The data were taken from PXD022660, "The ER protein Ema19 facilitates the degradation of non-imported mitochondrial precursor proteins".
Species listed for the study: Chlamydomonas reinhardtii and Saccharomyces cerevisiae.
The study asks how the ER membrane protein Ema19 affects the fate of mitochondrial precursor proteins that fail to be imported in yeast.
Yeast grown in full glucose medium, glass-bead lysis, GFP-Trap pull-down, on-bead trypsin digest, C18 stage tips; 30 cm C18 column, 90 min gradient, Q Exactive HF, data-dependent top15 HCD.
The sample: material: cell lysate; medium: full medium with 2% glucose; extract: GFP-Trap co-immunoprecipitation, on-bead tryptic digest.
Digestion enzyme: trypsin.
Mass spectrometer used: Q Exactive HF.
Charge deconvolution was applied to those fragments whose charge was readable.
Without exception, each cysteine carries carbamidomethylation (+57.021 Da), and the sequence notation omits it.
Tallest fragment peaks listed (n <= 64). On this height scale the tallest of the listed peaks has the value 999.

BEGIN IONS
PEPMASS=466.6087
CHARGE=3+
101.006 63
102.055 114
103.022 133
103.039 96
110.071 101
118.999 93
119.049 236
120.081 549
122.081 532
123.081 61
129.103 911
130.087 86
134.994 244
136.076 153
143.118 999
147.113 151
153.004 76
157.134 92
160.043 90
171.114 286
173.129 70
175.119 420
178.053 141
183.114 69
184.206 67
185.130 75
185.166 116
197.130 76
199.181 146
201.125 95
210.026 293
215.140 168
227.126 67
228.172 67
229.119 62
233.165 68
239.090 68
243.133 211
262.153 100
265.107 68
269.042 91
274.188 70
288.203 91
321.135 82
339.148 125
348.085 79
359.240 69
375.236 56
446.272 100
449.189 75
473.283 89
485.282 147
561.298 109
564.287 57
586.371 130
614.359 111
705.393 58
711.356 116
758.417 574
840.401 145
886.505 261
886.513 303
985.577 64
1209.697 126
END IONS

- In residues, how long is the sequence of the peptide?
  It contains 13 residues.

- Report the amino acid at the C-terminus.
  It is arginine (R).

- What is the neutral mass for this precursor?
  Neutral mass = 3 × (m/z − 1.00728) = 1396.804 Da.

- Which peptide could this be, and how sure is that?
  GIELVKGDLNAIR
Estimated probability: 0.99

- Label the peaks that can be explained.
  imm E = 102.055 | a2 = 143.118 | b2 = 171.114 | y1 = 175.119 | y2 = 288.203 | y3 = 359.240 | y4 = 473.283 | y5 = 586.371 | y11 2+ = 614.359 | y7 = 758.417 | y8 = 886.513 | y9 = 985.577 | y11-H2O = 1209.697

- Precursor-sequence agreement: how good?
  Referenced to the computed m/z of 466.6085, the error is +0.3 ppm.